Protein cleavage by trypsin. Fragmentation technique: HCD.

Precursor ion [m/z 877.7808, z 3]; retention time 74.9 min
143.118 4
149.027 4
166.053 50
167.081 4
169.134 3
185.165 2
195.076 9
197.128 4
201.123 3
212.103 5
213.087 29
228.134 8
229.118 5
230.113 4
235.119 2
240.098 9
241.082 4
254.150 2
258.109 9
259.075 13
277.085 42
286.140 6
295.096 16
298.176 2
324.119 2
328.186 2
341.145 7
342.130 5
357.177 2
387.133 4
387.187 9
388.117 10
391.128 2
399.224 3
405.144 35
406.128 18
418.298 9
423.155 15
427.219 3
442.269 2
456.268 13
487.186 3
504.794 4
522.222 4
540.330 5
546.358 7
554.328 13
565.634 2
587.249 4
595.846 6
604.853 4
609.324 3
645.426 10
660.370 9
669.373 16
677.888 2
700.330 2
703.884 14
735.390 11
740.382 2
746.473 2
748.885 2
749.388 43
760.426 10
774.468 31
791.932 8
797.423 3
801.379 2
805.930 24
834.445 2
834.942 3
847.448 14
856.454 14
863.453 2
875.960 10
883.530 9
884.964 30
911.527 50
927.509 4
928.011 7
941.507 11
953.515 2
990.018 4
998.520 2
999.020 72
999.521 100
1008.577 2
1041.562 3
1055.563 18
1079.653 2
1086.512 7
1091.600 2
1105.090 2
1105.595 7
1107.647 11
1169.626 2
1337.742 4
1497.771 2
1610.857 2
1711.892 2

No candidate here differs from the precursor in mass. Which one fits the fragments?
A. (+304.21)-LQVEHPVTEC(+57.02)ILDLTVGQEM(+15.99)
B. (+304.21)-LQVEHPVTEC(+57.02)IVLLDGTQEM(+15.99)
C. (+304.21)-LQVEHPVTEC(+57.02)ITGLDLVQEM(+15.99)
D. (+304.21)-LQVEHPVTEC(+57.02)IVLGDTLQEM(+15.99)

C, which is (+304.21)-LQVEHPVTEC(+57.02)ITGLDLVQEM(+15.99).

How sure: very strong, 99%
Annotation: y(1) 166.053, int(PV-28) 169.134, int(PV) 197.128, int(VT) 201.123, int(QV) 228.134, int(VE) 229.118, int(QE-28) 230.113, int(HP) 235.119, int(QE-18) 240.098, int(QE) 258.109, y(2)-18 277.085, int(GLD) 286.140, y(2) 295.096, int(PVT) 298.176, int(DLV) 328.186, int(QVE) 357.177, int(TGLD) 387.187, int(TEC(+57.02)) 391.128, int(GLDL) 399.224, y(3)-18 405.144, y(3)-17 406.128, b(1) 418.298, y(3) 423.155, int(PVTE) 427.219, b(5)^2+ 456.268, b(6)^2+ 504.794, y(4) 522.222, b(2) 546.358, b(7)^2+ 554.328, int(PVTEC(+57.02)) 587.249, b(8)-18^2+ 595.846, b(8)^2+ 604.853, b(3) 645.426, b(9)-18^2+ 660.370, b(9)^2+ 669.373, int(PVTEC(+57.02)I) 700.330, b(10)-18^2+ 740.382, a(4) 746.473, b(10)^2+ 749.388, b(4) 774.468, b(11)-17^2+ 797.423, b(11)^2+ 805.930, b(12)-18^2+ 847.448, b(12)^2+ 856.454, b(13)-18^2+ 875.960, a(5) 883.530, b(13)^2+ 884.964, b(5) 911.527, b(14)^2+ 941.507, b(15)-18^2+ 990.018, b(15)^2+ 999.020, b(15)^2+ iso1 999.521, b(6) 1008.577, b(16)^2+ 1055.563, a(7) 1079.653, b(17)^2+ 1105.090, b(7) 1107.647, b(9) 1337.742, b(10) 1497.771, b(11) 1610.857, b(12) 1711.892